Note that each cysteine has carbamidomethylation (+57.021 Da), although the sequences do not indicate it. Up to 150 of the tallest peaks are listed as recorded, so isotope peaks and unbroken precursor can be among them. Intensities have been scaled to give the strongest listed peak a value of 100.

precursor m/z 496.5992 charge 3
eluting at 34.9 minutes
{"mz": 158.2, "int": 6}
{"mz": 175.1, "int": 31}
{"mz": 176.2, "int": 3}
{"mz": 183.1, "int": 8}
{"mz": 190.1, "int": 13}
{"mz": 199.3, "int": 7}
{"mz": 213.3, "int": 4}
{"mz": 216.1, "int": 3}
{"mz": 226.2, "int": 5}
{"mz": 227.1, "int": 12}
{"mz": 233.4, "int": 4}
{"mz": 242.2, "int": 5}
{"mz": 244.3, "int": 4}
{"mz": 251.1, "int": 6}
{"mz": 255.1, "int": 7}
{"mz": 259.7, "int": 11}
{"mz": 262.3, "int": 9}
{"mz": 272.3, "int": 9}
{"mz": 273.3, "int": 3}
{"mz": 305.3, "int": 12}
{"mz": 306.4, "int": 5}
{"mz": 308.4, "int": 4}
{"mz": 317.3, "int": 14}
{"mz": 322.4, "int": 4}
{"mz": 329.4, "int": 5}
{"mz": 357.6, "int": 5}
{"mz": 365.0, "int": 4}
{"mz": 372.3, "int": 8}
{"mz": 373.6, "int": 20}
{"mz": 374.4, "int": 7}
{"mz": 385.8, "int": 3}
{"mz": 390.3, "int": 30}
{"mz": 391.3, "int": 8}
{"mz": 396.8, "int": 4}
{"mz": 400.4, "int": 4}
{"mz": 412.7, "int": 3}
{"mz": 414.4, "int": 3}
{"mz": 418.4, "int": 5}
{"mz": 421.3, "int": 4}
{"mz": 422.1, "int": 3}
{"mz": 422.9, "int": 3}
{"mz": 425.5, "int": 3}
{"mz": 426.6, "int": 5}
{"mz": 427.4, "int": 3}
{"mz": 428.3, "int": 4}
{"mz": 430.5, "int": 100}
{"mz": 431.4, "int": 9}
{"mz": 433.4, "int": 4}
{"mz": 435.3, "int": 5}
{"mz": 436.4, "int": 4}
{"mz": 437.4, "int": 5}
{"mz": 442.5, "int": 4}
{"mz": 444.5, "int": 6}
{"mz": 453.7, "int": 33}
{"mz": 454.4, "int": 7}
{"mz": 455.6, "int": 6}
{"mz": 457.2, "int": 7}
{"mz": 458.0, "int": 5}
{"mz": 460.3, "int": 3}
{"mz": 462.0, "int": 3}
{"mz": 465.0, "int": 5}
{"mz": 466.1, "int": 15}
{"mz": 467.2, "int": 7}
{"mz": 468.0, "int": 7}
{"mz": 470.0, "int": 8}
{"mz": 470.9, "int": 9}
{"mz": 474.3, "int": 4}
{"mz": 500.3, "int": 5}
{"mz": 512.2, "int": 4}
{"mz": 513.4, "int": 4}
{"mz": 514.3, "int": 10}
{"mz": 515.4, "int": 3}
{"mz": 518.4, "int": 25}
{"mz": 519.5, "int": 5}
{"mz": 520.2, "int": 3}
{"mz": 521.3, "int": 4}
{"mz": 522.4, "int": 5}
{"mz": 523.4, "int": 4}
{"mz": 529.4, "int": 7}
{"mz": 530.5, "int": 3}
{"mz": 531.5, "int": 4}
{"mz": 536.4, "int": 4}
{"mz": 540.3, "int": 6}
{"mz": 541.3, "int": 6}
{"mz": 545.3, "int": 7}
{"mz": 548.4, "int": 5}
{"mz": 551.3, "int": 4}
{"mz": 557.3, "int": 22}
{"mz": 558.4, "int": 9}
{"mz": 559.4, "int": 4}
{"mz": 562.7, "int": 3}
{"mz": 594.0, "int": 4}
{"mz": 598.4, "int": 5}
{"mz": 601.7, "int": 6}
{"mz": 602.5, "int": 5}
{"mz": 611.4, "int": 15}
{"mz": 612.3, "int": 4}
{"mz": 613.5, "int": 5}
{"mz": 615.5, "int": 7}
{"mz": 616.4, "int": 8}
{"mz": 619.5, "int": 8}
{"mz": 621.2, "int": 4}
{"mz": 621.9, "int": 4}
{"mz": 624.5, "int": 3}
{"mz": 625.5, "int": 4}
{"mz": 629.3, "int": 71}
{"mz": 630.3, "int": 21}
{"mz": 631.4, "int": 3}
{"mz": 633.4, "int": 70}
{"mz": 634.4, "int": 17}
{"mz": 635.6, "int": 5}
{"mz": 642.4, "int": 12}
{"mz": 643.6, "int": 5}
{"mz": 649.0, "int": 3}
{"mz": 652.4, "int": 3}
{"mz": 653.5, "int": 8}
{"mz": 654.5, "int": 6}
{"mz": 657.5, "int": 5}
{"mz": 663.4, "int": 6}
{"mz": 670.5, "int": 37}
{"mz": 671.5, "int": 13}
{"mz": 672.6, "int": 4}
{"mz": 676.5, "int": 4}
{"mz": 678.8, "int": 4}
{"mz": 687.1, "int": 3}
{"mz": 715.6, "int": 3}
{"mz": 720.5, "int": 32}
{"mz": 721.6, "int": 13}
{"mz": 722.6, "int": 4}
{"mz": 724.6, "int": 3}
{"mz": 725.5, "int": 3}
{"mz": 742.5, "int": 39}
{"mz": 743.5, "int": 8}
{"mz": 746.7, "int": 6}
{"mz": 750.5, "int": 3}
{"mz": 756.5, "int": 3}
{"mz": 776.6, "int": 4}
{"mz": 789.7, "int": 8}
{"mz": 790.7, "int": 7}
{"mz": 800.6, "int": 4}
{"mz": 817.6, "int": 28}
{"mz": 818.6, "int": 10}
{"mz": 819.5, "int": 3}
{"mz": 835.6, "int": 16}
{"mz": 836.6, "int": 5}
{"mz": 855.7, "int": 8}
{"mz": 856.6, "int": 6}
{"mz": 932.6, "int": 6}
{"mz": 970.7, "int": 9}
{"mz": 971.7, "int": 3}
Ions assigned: 430.5 -> y7(2+) | 629.3 -> b5 | 633.4 -> y5 | 742.5 -> b6 | 453.7 -> y11(3+) | 175.1 -> y1 | 390.3 -> y3 | 518.4 -> y4 | 630.3 -> b5 isotope | 634.4 -> y5 isotope | 611.4 -> b5-H2O | 317.3 -> y5(2+) | 514.3 -> b4 | 970.7 -> b8 | 262.3 -> y2 | 743.5 -> b6 isotope | 855.7 -> b7 | 616.4 -> y5-NH3 | 391.3 -> y3 isotope | 519.5 -> y4 isotope | 612.3 -> b5-H2O isotope | 515.4 -> b4 isotope | 971.7 -> b8 isotope
Candidates:
- ERIDDLLDKQSR (99%)
Modifications: none
Theoretical neutral mass: 1486.7740 Da
Error: +1.2 ppm

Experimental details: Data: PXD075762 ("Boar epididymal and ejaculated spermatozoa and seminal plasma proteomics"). The sample comes from Sus scrofa domesticus. Sample conditions: strain: Pietrain; material: ejaculated spermatozoa; health: mature fertile; fraction: gel band 3; extract: SDS extraction, SDS-PAGE in-gel tryptic digest. Enzyme: trypsin. Acquisition: CID on LTQ Orbitrap Velos. Fragment tolerance: 0.5 m/z.